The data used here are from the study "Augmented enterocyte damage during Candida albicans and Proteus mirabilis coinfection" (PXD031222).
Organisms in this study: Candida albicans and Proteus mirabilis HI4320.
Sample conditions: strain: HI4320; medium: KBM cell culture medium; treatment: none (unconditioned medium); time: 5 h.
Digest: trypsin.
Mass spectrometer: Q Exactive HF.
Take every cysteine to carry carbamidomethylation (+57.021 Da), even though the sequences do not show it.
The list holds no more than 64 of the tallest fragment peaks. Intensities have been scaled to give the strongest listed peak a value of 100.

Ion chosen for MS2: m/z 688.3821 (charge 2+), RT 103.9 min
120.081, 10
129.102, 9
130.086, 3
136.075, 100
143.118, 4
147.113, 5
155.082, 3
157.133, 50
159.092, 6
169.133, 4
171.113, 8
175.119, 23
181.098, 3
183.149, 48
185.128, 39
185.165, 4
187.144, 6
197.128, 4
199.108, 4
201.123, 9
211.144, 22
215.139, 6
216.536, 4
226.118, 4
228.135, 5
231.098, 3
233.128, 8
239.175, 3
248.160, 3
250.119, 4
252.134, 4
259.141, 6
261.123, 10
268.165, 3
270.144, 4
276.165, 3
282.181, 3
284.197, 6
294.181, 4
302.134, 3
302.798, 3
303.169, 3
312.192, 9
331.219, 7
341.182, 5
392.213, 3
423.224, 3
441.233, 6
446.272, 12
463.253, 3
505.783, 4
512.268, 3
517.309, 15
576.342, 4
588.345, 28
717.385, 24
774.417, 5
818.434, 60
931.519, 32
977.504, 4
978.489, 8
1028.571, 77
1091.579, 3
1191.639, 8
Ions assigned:
* 136.075 = imm. Y
* 143.118 = int(GL-CO)
* 157.133 = a2
* 171.113 = int(GL)
* 175.119 = y1
* 183.149 = int(PL-CO)
* 185.128 = b2
* 187.144 = int(LT-CO)
* 197.128 = int(LT-H2O)
* 211.144 = int(PL)
* 215.139 = int(LT)
* 231.098 = int(TE)
* 233.128 = int(YP-CO)
* 259.141 = y2-NH3
* 261.123 = int(YP)
* 276.165 = y2
* 294.181 = int(PLT-H2O)
* 302.134 = int(TEA)
* 312.192 = int(PLT)
* 441.233 = int(PLTE)
* 446.272 = y4
* 505.783 = y10-H2O++
* 512.268 = int(PLTEA)
* 517.309 = y5
* 588.345 = y6
* 717.385 = y7
* 818.434 = y8
* 931.519 = y9
* 1028.571 = y10
* 1191.639 = y11
Ranked matches:
- AIYPLTEAAGLTR [very strong]
PTMs: none; Molecular formula: C62H102N16O19; Monoisotopic mass: 1374.7507 Da; Share of listed intensity explained: 80%; Protein: Aspartate-semialdehyde dehydrogenase (usg, B4EZF8); Location: 140-152; Observed mass: 1374.750 Da; Residues the ladder does not order: A1-I2, G10-L11